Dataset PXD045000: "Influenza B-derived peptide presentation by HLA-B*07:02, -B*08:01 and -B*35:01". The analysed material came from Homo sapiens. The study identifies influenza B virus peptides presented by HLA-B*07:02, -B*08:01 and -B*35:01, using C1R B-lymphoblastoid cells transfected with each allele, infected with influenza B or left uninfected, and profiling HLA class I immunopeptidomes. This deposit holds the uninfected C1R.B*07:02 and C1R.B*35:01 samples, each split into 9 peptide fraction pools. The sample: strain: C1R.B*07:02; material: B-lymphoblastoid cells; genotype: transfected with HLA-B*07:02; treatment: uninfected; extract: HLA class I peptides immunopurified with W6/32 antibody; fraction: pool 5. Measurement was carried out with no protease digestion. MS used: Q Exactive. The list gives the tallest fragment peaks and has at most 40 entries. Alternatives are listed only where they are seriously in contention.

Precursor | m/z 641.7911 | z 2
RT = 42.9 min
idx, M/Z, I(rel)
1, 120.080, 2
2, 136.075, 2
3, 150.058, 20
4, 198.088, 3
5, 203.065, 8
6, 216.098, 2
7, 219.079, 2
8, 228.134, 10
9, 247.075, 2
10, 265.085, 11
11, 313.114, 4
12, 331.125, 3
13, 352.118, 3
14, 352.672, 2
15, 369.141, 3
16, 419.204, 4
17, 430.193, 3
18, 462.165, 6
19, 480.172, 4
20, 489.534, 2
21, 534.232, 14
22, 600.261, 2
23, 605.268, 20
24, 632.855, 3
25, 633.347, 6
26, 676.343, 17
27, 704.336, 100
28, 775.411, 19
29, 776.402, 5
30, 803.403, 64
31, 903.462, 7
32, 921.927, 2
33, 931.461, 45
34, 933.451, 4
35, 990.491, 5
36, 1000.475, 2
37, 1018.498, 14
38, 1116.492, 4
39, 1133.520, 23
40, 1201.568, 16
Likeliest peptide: RFDDAVVQSDM
Certainty: 0.99
Alternative assignments: none
PTMs: none; Calculated monoisotopic mass: 1281.5660 Da; Precursor mass error: +1.3 ppm; Intensity explained: 89%; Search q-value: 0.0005; Measured neutral mass: 1281.568 Da; Order not shown by the fragments: R1-D3
Peak assignments: 704.34 is b_6, 803.40 is b_7, 931.46 is b_8, 1133.52 is b_10, 150.06 is y_1, 605.27 is b_5, 775.41 is a_7, 676.34 is a_6, 1018.50 is b_9, 534.23 is b_4, 265.09 is y_2, 228.13 is VQ internal, 203.07 is SD internal, 903.46 is a_8, 462.17 is y_4-H2O, 313.11 is QSD-H2O internal, 480.17 is y_4, 419.20 is b_3, 1116.49 is b_10-NH3, 198.09 is QS-H2O internal, 331.13 is QSD internal, 430.19 is VQSD internal, 352.12 is y_3, 1000.48 is b_9-H2O, 216.10 is QS internal, 247.08 is y_2-H2O, 352.67 is b_6 2+, 120.08 is imm F